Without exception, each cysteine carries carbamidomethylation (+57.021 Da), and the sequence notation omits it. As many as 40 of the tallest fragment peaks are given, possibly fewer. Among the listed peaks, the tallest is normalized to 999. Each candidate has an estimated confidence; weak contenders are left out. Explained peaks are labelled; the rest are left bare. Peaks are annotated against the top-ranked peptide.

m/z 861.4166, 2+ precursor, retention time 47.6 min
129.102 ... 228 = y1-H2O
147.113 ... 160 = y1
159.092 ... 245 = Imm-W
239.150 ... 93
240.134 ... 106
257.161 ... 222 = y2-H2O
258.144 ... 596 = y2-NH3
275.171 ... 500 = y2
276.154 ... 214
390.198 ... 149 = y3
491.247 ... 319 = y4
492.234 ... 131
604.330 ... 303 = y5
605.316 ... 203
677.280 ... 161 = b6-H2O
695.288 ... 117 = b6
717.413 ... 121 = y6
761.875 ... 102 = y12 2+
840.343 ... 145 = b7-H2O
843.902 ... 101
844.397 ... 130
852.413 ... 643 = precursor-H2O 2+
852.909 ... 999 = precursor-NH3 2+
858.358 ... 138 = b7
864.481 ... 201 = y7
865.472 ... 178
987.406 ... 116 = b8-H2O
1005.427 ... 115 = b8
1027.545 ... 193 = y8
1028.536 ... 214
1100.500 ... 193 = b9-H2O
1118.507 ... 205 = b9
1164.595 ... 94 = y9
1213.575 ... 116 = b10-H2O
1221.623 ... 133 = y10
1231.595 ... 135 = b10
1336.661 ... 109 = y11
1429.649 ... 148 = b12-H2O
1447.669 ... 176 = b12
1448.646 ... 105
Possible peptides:
1. QAWN(+0.98)GHYFILTDQK [99%]
Modifications: deamidation on N4
Formula: C80H112N20O23
Calculated monoisotopic mass: 1720.8209 Da
Precursor error: -1.3 ppm
From protein: FAD-dependent oxidoreductase domain-containing protein 2 (FOXRED2, Q8IWF2)
Position in protein: 156-169
Protein's organism: Homo sapiens
Measured neutral mass: 1720.819 Da
Residues whose order the peaks leave open: Q1-A2

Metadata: In terms of species, the sample is from Homo sapiens. The digesting enzyme was trypsin. Fragmentation | HCD.